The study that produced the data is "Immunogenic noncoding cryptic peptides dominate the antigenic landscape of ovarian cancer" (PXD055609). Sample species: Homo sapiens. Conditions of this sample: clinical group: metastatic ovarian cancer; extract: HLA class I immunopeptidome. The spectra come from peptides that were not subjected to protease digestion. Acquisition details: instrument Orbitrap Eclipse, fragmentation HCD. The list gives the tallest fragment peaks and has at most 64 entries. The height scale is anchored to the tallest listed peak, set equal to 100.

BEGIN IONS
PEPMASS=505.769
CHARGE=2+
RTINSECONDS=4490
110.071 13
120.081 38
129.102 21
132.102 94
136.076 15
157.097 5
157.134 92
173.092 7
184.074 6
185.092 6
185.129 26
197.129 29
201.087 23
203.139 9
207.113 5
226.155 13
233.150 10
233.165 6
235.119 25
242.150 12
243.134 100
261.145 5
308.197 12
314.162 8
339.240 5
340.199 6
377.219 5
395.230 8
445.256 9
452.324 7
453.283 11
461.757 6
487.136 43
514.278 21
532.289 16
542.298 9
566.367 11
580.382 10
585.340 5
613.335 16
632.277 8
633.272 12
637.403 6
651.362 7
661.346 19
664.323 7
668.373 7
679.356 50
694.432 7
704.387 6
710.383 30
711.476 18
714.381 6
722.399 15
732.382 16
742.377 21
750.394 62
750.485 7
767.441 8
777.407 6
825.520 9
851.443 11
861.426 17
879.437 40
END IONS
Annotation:
132.102	y(1)+ +L
261.145	y(2)+ +E
235.119	b(2)+ +HP
445.256	b(4)+ +PI
532.289	b(5)+ +S
679.356	b(6)+ +F
750.394	b(7)+ +A
879.437	b(8)+ +E
243.134	y(2)-H2O+
314.162	b(3)-H2O+
514.278	b(5)-H2O+
661.346	b(6)-H2O+
732.382	b(7)-H2O+
861.426	b(8)-H2O+
651.362	a(6)+
722.399	a(7)+
851.443	a(8)+
173.092	internal AE-CO
201.087	internal AE
308.197	internal PPI
395.230	internal PPIS
542.298	internal PPISF
613.335	internal PPISFA
110.071	imm H
120.081	imm F
Top candidate: HPPISFAEL [secure, 98%]
Chemical formula: C48H71N11O13
Monoisotopic mass: 1009.5233 Da
Protein: Active breakpoint cluster region-related protein (ABR, Q12979)
Taxon: Homo sapiens
Residues whose order the peaks leave open: H1-P2, P3-I4
Probable second peptide in the scan: AINPKLLQL (2+, m/z 505.32): b(2)+ 185.129, b(6)+ 637.403, y(6)+ 711.476, b(7)+ 750.485, y(7)+ 825.520